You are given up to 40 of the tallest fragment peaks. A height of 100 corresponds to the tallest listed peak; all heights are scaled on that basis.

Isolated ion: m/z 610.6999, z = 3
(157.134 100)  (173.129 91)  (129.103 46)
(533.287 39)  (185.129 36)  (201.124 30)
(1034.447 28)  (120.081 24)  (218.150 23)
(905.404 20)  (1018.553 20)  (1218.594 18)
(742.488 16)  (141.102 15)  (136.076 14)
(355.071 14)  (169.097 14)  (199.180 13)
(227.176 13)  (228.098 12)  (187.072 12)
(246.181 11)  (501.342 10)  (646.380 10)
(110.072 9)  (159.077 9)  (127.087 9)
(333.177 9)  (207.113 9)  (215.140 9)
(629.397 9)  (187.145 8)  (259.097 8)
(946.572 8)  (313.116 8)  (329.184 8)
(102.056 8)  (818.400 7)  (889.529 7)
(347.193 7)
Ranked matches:
* LGKPTPEVILTVLHAGGK - toss-up
Identified fragments:
(157.134 100) [?]  (173.129 91) [?]  (129.103 46) [y1-H2O]
(533.287 39) [?]  (185.129 36) [?]  (201.124 30) [?]
(1034.447 28) [?]  (120.081 24) [?]  (218.150 23) [?]
(905.404 20) [?]  (1018.553 20) [?]  (1218.594 18) [?]
(742.488 16) [?]  (141.102 15) [b3-H2O(2+)]  (136.076 14) [?]
(355.071 14) [?]  (169.097 14) [?]  (199.180 13) [?]
(227.176 13) [?]  (228.098 12) [?]  (187.072 12) [?]
(246.181 11) [?]  (501.342 10) [?]  (646.380 10) [?]
(110.072 9) [Imm-H]  (159.077 9) [?]  (127.087 9) [?]
(333.177 9) [?]  (207.113 9) [?]  (215.140 9) [?]
(629.397 9) [?]  (187.145 8) [?]  (259.097 8) [?]
(946.572 8) [?]  (313.116 8) [?]  (329.184 8) [?]
(102.056 8) [Imm-E]  (818.400 7) [?]  (889.529 7) [?]
(347.193 7) [?]

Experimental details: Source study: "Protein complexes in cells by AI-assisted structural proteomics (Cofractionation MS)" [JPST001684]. Sample organism: Bacillus subtilis subsp. subtilis str. 168. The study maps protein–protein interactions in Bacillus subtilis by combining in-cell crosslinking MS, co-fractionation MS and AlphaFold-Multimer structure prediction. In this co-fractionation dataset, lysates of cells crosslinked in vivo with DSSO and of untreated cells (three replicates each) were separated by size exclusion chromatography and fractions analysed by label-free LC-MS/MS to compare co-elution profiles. Recorded for this sample: strain: 168. The protease here was trypsin. Source instrument: Q Exactive.